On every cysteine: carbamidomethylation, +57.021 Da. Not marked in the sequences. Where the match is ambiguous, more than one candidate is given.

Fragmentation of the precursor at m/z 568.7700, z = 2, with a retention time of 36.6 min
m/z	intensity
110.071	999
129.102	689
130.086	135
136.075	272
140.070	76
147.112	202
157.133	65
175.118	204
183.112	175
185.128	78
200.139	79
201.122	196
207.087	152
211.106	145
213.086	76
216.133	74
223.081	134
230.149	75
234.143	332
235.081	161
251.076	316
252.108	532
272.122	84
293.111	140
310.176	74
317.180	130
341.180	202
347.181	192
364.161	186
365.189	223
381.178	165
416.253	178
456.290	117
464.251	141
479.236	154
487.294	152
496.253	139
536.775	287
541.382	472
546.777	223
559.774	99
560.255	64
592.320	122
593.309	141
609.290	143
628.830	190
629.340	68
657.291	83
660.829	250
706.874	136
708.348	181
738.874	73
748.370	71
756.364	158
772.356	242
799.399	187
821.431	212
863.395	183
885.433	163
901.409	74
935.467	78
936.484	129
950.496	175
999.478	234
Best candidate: HNLYEVM[Oxidation]SK
Probability correct: 0.99
Elemental formula: C49H77N13O16S | Theoretical neutral mass: 1135.5332 Da | Matched intensity: 49% | Taxon: Homo sapiens | Neutral mass: 1135.525 Da | Residues the ladder does not order: none
Peak annotations:
110.07 imm(H)
129.10 y1-H2O
252.11 b2
234.14 y2
536.78 parent-CH4SO^2
136.08 imm(Y)
772.36 y6
999.48 y8
365.19 b3
821.43 y7-CH4SO
147.11 y1
347.18 b3-H2O
708.35 y6-CH4SO
381.18 y3
885.43 y7
235.08 b2-NH3
756.36 b6
609.29 y5
130.09 y1-NH3
317.18 y3-CH4SO
657.29 b5
216.13 y2-H2O
560.26 parent-NH3^2

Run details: Sampled organism(s): Homo sapiens. The peptide ions were fragmented by HCD.